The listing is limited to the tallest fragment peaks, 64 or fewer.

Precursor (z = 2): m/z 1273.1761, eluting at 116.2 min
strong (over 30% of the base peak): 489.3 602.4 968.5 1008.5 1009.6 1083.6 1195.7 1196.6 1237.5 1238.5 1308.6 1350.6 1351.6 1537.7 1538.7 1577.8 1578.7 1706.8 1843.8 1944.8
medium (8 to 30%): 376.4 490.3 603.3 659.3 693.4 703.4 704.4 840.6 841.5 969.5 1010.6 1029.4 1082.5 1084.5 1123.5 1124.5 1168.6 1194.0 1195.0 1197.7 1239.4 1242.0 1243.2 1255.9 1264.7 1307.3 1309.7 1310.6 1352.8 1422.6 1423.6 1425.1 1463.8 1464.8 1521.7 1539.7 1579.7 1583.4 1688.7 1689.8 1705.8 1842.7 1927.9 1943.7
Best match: (+229.16)-GAMITHQNIINDC(+125.05)SGFIK(+229.16) (0.99)
Formula: C106[13C]8H183N27[15N]2O32S2 | Precursor error: +5.6 ppm | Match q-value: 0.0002 | Protein: Long-chain-fatty-acid--CoA ligase 1 (Acsl1, P41216) | Protein positions: 286-303 | Observed mass: 2544.338 Da
Ions assigned:
376.4 → y1
489.3 → y2 or b3
602.4 → b4
693.4 → y4
703.4 → b5
704.4 → b5 iso1
840.6 → b6
841.5 → b6 iso1
968.5 → b7
969.5 → b7 iso1
1008.5 → y6
1009.6 → y6 iso1
1029.4 → y15²⁺ or b16²⁺
1082.5 → b8
1123.5 → y7
1124.5 → y7 iso1
1195.7 → b9
1237.5 → y8
1308.6 → b10
1309.7 → b10 iso1
1350.6 → y9
1422.6 → b11
1463.8 → y10
1464.8 → y10 iso1
1537.7 → b12
1538.7 → b12 iso1
1577.8 → y11
1688.7 → y12-NH3
1689.8 → y12-NH3 iso1
1705.8 → y12
1842.7 → y13

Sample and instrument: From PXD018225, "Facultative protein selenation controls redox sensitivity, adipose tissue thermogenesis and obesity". The sample was taken from Mus musculus. Digestion protease: trypsin. Tandem mass spectra were obtained on LTQ Orbitrap Velos by means of CID fragmentation. Fragment tolerance: 0.5 m/z.